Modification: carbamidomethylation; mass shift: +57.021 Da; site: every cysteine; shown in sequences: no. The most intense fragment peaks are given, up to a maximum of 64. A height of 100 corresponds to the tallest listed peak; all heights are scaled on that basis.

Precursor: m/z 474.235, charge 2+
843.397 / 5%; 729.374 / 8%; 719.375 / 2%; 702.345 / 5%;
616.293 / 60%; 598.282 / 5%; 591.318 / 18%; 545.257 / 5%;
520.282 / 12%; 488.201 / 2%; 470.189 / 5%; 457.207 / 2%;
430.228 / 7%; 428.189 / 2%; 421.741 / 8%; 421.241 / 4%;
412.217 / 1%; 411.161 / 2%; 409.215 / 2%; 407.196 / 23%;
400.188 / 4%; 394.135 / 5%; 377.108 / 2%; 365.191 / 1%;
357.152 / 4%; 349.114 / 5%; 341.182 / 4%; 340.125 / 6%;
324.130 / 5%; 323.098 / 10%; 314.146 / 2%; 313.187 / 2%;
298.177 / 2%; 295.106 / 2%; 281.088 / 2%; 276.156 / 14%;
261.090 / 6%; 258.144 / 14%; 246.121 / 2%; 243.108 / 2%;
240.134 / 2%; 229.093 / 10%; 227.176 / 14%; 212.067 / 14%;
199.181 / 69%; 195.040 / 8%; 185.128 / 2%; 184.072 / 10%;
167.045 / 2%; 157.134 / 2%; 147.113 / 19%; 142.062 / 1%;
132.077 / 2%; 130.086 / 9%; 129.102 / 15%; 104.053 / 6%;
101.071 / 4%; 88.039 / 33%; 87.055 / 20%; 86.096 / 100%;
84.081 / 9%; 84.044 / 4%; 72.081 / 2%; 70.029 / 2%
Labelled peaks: y1 147.11; y2 276.16; y3 407.20; y4 520.28; y5 591.32; y6 719.38; b2 229.09; b3 357.15; b4 428.19; y1-H2O 129.10; y1-NH3 130.09; y2-H2O 258.14; y6-NH3 702.35; b2-NH3 212.07; b3-NH3 340.13; b4-NH3 411.16; a1 87.06; int(AI-CO) 157.13; int(AI) 185.13; int(NQ) 243.11; int(ME) 261.09; int(QAI) 313.19; int(NQA) 314.15; E-H2O immonium 84.04; K-NH3 immonium 84.08; L/I immonium 86.10; Q immonium 101.07; M immonium 104.05
Interpretation: NNQAIMEK
Estimated confidence: 0.99
PTMs: none; Monoisotopic mass: 946.4542 Da; Intensity explained: 52%; Measured neutral mass: 946.455 Da; Order not shown by the fragments: none

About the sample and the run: Peptides were produced with trypsin as the protease.